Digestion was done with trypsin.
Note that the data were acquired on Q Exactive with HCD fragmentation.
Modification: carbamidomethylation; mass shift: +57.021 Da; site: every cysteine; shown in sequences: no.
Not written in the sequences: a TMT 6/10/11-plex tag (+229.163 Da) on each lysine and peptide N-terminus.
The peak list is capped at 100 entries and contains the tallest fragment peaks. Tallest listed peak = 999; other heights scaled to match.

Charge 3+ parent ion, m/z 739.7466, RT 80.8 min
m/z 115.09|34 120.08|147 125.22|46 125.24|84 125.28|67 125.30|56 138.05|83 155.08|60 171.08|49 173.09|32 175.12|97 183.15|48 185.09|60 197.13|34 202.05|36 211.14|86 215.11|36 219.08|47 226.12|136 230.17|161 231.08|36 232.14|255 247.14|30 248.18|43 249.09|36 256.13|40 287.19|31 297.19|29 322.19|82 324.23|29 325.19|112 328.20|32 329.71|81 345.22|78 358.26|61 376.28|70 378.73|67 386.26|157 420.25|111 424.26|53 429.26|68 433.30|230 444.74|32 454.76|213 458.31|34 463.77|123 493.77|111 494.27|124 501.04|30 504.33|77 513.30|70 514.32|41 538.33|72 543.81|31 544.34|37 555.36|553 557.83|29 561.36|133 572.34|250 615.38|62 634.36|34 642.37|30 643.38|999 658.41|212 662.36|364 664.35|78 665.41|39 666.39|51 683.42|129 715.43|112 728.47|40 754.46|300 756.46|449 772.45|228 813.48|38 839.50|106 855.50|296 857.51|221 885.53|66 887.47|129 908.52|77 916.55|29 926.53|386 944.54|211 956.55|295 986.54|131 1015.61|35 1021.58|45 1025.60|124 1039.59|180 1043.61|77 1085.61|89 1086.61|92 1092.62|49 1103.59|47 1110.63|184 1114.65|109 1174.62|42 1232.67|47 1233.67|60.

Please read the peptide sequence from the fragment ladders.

Converting the precursor at m/z 739.7466 (3+) to neutral mass gives 2216.218 Da.

y series, C-terminal residue first, counted from water plus a proton (19.018):
y1 175.12: +156.10 = R
y2 232.14: +57.02 = G
y3 345.22: +113.08 = L/I
y4 458.31: +113.09 = L/I
y5 555.36: +97.05 = P
y6 683.42: +128.06 = Q
y7 754.46: +71.04 = A
y8 855.50: +101.04 = T
y9 956.55: +101.05 = T
y10 1103.59: +147.04 = M(+15.99)
y11 1174.62: +71.03 = A
Whole peptide (MH+) minus the last y ion: 1042.61 = residues left unassigned

b ions in order from the N-terminus, measured from a proton (1.007):
b1 287.19: +286.18 = G with the terminal +229.16
b2 386.26: +99.07 = V
b3 572.34: +186.08 = W
b4 643.38: +71.04 = A
b5 756.46: +113.08 = L/I
b6 857.51: +101.05 = T
b7 944.54: +87.03 = S
b8 1043.61: +99.07 = V
b9 1114.65: +71.04 = A

The peptide matched here is GVWALTSVAM(ox)TTAQPLIGR; its mass is calculated as 2216.219 Da. Note that the steps do not separate L from I.

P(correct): 99%
Ion assignments:
ion	m/z
y(1)+ +R	175.12
y(2)+ +G	232.14
y(3)+ +I	345.22
y(4)+ +L	458.31
y(5)+ +P	555.36
y(6)+ +Q	683.42
y(7)+ +A	754.46
y(8)+ +T	855.50
y(9)+ +T	956.55
y(10)+ +M(ox)	1103.59
y(11)+ +A	1174.62
b(1)+ +G	287.19
b(2)+ +V	386.26
b(3)+ +W	572.34
b(4)+ +A	643.38
b(5)+ +L	756.46
b(6)+ +T	857.51
b(7)+ +S	944.54
b(8)+ +V	1043.61
b(9)+ +A	1114.65
y(2)-NH3+	215.11
y(3)-NH3+	328.20
y(5)-NH3+	538.33
y(6)-NH3+	666.39
y(10)-CH4SO+	1039.59
y(11)-CH4SO+	1110.63
b(6)-H2O+	839.50
b(7)-H2O+	926.53
b(8)-H2O+	1025.60
a(2)+	358.26
a(3)+	544.34
a(4)+	615.38
a(5)+	728.47
a(7)+	916.55
a(8)+	1015.61
internal-TA-H2O	155.08
internal-TA	173.09
internal-PL-CO	183.15
internal-PL	211.14
internal-AM(ox)	219.08
internal-QP	226.12
internal-M(ox)T-H2O	231.08
internal-M(ox)T	249.09
internal-PLI	324.23
cleaved tag	230.17